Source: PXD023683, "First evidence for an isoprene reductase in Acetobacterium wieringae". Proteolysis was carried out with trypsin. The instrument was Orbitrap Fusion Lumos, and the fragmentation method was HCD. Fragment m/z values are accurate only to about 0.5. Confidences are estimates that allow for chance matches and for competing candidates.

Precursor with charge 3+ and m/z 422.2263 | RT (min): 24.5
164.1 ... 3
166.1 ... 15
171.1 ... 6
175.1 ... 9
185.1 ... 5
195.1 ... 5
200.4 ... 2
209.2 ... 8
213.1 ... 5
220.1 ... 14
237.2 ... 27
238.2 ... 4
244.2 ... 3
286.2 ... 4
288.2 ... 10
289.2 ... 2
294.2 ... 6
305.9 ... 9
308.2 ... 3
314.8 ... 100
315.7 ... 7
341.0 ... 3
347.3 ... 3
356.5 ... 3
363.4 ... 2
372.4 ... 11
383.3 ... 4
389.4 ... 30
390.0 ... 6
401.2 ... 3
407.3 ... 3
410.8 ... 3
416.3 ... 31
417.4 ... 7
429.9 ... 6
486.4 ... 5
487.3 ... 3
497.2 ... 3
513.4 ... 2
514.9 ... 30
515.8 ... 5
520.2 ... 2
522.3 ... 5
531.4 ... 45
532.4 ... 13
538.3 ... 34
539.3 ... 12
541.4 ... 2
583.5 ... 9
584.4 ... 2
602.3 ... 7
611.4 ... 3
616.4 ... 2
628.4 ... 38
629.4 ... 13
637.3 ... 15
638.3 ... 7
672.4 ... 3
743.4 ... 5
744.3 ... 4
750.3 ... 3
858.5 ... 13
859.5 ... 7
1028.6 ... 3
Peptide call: VHGLDDPDKIR (secure)
Mods: none; Error: -0.1 ppm; Backbone bonds with an ion: 10 of 10; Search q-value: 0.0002; Residues whose order the peaks leave open: none
Peak annotations:
m/z 175.1: y1+
m/z 209.2: a2+
m/z 220.1: b2-NH3+
m/z 237.2: b2+
m/z 288.2: y2+
m/z 294.2: b3+
m/z 305.9: y5-H2O++
m/z 314.8: y5++
m/z 372.4: y6++
m/z 389.4: y10+++
m/z 407.3: b4+
m/z 416.3: y3+
m/z 417.4: y3+ isotope
m/z 429.9: y7++
m/z 486.4: y8++
m/z 513.4: y4-H2O+
m/z 514.9: y9++
m/z 522.3: b5+
m/z 531.4: y4+
m/z 532.4: y4+ isotope
m/z 583.5: y10++
m/z 611.4: y5-NH3+
m/z 628.4: y5+
m/z 629.4: y5+ isotope
m/z 637.3: b6+
m/z 638.3: b6+ isotope
m/z 743.4: y6+
m/z 858.5: y7+
m/z 859.5: y7+ isotope
m/z 1028.6: y9+